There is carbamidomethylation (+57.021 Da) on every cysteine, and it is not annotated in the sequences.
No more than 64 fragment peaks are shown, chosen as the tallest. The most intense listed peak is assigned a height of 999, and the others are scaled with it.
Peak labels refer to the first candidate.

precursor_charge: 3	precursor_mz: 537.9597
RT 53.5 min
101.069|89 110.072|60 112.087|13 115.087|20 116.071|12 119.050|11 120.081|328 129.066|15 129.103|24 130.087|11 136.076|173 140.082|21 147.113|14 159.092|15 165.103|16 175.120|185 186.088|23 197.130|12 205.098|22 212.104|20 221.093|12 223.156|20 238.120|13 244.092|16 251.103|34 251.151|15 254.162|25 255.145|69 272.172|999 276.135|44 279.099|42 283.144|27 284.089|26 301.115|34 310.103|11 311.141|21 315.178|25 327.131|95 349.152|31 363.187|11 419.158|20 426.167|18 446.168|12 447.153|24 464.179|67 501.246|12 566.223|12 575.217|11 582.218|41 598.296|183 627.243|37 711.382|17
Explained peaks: 110.072 imm(H); 129.103 y1-H2O; 130.087 y1-NH3; 147.113 y1; 223.156 a2; 251.151 b2; 363.187 y3
Best hit: HIDATITAAEILSEK
P(correct): 50%
Probable second peptide in the scan: YGQDYFQIPNDPR, charge 3, m/z 538.25; its peaks: 175.120 y1; 221.093 b2; 272.172 y2; 349.152 b3; 464.179 b4; 598.296 y5; 627.243 b5; 711.382 y6

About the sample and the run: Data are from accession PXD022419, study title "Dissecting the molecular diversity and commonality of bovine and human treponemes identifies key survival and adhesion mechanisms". Experimental condition: material: cell pellet. Enzymatic digestion was performed using trypsin. Instrument | Q Exactive.